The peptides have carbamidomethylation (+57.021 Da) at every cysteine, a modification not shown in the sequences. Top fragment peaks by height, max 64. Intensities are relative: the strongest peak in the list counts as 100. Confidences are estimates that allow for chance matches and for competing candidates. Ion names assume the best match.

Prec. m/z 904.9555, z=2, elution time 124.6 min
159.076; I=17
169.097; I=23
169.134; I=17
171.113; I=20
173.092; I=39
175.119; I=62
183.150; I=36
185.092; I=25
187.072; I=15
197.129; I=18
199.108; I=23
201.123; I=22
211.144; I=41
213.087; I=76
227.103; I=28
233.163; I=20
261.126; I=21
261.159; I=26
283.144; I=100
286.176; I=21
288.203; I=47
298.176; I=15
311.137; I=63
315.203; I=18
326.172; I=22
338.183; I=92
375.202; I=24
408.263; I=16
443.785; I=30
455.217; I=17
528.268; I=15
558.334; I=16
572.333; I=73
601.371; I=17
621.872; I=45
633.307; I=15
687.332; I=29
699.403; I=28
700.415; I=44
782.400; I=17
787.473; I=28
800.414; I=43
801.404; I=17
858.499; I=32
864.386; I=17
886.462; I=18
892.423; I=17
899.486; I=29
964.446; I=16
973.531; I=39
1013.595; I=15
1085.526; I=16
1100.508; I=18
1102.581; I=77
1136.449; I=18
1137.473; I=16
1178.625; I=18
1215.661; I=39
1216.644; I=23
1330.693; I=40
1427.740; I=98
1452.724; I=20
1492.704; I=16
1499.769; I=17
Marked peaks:
175.119,y1
375.202,y3
601.371,y5
787.473,y7
858.499,y8
973.531,y9
1102.581,y10
1215.661,y11
1330.693,y12
1427.740,y13
311.137,b2
1085.526,y10-NH3
283.144,a2
326.172,internal-PDI
455.217,internal-PDIE
Call: YFAPDIEDASVLIAER - 99%
Mass error: -1.5 ppm
Cleavages seen: 11 of 15
Protein match: Histidine ammonia-lyase (hutH, Q1LD67)
Location: 489-504
Protein's organism: Cupriavidus metallidurans
Stretches of unproven order: Y1-F2, S10-V11, A14-E15

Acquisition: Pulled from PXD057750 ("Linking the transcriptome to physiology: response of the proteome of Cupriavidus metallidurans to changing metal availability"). The sample analysed here came from Cupriavidus metallidurans CH34. Conditions of this sample: medium: Tris-buffered mineral salt medium with sodium gluconate. Proteolysis was carried out with trypsin. The peptide ions were fragmented by HCD; the mass spectrometer was Orbitrap Exploris 480.